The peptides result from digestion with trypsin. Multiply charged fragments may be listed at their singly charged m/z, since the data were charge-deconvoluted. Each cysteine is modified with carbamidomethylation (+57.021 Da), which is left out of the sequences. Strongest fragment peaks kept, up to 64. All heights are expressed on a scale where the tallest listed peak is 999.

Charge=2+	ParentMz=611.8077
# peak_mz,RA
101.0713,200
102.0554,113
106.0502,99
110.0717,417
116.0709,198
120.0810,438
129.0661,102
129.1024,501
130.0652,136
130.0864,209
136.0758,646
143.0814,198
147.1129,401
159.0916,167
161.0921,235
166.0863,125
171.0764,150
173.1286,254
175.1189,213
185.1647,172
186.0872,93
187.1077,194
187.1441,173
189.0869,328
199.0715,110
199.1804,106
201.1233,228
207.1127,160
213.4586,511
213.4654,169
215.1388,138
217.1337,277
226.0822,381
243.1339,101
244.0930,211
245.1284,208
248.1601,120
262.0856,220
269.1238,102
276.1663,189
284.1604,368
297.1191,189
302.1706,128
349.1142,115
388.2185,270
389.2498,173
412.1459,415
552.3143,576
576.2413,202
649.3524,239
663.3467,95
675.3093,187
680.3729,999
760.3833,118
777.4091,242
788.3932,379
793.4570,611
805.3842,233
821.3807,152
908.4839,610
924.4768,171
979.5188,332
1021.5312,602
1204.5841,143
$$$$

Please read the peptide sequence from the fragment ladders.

Precursor (2+) at m/z 611.8077: neutral mass 1221.601 Da.

From the C-terminus, the y series, with water plus one proton (19.018) as its origin:
y1 175.1189: +156.1011 = R
y2 276.1663: +101.0474 = T
y3 389.2498: +113.0835 = L/I
y4 552.3143: +163.0645 = Y
y5 680.3729: +128.0586 = Q
y6 793.4570: +113.0841 = L/I
y7 908.4839: +115.0269 = D
y8 979.5188: +71.0349 = A
Intact peptide (MH+) less the final y ion: 243.09 = possibly D + Q, or E + N, or G + W

The steps fix {243.09}ADLQYLTR, where a mass stands for residues that they leave open. Mass does not tell L from I, so L stands for either.

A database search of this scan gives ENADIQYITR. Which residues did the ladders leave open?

The gap of 243.09 is EN, calculated 243.086.
Its calculated mass is 1221.599 Da, and the precursor gives 1221.601.

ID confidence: 99%
Labelled peaks: 680.37 y5 | 136.08 Imm-Y | 793.46 y6 | 908.48 y7 | 552.31 y4 | 412.15 b4-18 | 226.08 b2-18 | 979.52 y8 | 175.12 y1 | 244.09 b2 | 101.07 Imm-Q | 276.17 y2 | 297.12 b3-18 | 389.25 y3 | 102.06 a1 | 663.35 y5-17